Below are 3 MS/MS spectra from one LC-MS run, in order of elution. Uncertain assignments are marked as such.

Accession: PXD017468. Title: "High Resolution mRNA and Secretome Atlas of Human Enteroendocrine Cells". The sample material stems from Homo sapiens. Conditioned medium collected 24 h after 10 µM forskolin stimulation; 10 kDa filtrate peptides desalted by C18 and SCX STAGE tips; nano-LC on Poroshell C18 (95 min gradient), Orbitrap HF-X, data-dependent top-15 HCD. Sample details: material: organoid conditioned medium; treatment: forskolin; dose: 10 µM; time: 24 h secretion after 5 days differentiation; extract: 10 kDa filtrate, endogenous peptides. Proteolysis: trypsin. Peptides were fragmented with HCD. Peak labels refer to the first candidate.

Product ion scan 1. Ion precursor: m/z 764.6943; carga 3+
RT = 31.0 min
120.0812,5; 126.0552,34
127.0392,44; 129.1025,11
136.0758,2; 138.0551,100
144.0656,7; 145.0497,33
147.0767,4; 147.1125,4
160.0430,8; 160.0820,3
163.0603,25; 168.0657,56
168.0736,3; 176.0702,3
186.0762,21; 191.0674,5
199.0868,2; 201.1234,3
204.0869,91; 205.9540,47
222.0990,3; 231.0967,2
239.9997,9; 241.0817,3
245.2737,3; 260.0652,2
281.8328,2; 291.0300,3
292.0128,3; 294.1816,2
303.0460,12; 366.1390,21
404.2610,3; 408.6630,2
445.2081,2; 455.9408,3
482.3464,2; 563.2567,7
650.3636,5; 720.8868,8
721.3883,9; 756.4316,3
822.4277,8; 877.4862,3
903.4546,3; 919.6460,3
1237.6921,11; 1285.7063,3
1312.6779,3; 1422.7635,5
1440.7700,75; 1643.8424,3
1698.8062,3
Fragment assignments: nothing assigned
Assignment: unassigned
Precursor neutral mass: 2291.061 Da

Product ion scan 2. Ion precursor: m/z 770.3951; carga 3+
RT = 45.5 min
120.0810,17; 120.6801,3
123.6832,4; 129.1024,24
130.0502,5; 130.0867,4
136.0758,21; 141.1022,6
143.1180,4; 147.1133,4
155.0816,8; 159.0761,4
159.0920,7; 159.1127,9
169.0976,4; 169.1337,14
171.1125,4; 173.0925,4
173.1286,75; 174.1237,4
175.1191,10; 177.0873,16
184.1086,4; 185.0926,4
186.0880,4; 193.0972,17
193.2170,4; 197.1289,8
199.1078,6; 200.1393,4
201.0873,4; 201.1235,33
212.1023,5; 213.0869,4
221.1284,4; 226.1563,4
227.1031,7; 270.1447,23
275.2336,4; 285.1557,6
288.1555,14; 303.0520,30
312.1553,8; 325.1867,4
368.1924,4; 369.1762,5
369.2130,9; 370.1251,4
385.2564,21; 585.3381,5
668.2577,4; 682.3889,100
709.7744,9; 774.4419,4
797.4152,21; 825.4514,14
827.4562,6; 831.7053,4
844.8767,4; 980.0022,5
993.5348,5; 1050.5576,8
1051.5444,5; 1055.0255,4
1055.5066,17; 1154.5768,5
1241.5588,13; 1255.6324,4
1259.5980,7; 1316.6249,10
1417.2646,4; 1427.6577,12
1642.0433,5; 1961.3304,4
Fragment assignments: 175.12 = y1 +R; 385.26 = y3 +PI; 585.34 = y5 +AE; 682.39 = y6 +P; 797.42 = y7 +D; 993.53 = y9 +PV; 1050.56 = y10 +G; 1055.03 = y19²⁺; 201.12 = b2 +SL; 288.16 = b3 +S; 1259.60 = b11; 1316.62 = b12 +G; 270.14 = b3-H2O; 369.21 = b4-H2O; 173.13 = a2; 141.10 = internal-PA-CO; 155.08 = internal-GP; 169.10 = internal-PA; 169.13 = internal-PV-CO; 173.09 = internal-AE-CO; 185.09 = internal-DP-CO; 197.13 = internal-PV; 199.11 = internal-EP-CO; 201.09 = internal-AE; 213.09 = internal-DP; 227.10 = internal-EP; 312.16 = internal-PVD; 369.18 = internal-GPVD; 159.09 = imm W
Assignment: SLSVWQRSGEEGPVDPAEPIR (prob. 0.90)
Modified residues: none; Precursor neutral mass: 2308.163 Da; Residues the ladder does not order: S1-L2, V4-E11, P13-V14, A17-E18, P19-I20

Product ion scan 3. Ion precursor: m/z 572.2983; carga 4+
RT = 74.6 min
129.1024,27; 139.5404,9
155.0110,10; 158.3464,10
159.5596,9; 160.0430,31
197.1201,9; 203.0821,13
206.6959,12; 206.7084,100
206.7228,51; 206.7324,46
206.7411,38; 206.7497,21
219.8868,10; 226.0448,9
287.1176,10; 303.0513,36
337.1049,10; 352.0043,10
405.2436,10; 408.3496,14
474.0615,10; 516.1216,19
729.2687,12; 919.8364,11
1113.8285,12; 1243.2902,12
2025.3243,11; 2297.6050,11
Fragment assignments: nothing assigned
Assignment: unassigned
Precursor neutral mass: 2285.164 Da